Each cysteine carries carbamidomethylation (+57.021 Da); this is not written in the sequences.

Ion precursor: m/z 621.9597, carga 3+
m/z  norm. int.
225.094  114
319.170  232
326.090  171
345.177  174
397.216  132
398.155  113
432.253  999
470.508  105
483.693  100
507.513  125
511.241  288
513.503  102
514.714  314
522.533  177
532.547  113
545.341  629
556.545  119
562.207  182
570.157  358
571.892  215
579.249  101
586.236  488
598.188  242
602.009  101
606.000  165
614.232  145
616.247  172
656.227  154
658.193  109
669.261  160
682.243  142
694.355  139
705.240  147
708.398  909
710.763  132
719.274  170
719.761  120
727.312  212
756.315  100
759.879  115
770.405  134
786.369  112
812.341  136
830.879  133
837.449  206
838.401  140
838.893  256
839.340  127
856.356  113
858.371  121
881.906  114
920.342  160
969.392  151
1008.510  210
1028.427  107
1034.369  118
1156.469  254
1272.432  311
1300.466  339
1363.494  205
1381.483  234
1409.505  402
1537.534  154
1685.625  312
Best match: TSCGAHLENGEYLLSGR, confident
Chemical formula: C77H122N24O28S
Error: -0.5 ppm
Intensity explained: 36%
Protein: Metalloproteinase inhibitor 3-like (LOC113054933, A0A6P6KYP3)
Location: 89-105
Neutral mass: 1862.857 Da
Peaks accounted for: 432.253: y4, 708.398: y6, 545.341: y5, 586.236: a6, 1156.469: b11, 319.170: y3, 727.312: b7, 1008.510: y9, 837.449: y7, 614.232: b6, 838.401: y15²⁺, 694.355: y12²⁺, 881.906: y16²⁺, 856.356: b8

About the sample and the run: Protein cleavage by trypsin. The mass spectrometer used for acquisition was timsTOF Pro.